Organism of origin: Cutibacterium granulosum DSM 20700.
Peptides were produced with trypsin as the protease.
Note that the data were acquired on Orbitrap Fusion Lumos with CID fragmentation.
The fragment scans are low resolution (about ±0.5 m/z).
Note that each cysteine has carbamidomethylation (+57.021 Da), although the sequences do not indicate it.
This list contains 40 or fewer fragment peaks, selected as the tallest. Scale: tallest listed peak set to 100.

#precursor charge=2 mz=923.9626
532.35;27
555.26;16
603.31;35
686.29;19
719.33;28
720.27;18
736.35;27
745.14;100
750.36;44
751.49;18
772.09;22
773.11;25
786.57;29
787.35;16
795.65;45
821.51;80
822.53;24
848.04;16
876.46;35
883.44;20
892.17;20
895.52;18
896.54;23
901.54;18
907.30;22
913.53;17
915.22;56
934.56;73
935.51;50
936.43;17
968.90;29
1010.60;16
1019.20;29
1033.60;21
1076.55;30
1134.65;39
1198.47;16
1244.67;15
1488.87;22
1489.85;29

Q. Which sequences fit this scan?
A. {"WATPEQTVIAM[Oxidation]ASQAAR": "very strong"}

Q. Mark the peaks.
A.
m/z 745.14: y14^2
m/z 821.51: y8
m/z 934.56: y9
m/z 915.22: prec-H2O^2
m/z 935.51: y9 iso1
m/z 795.65: y15^2
m/z 750.36: y7
m/z 1134.65: y11
m/z 603.31: y6
m/z 786.57: y15-H2O^2 or a7
m/z 532.35: y5
m/z 822.53: y8 iso1
m/z 896.54: b8-NH3
m/z 1488.87: y14
m/z 1033.60: y10
m/z 895.52: b8-H2O
m/z 751.49: y7 iso1
m/z 913.53: b8
m/z 1244.67: b11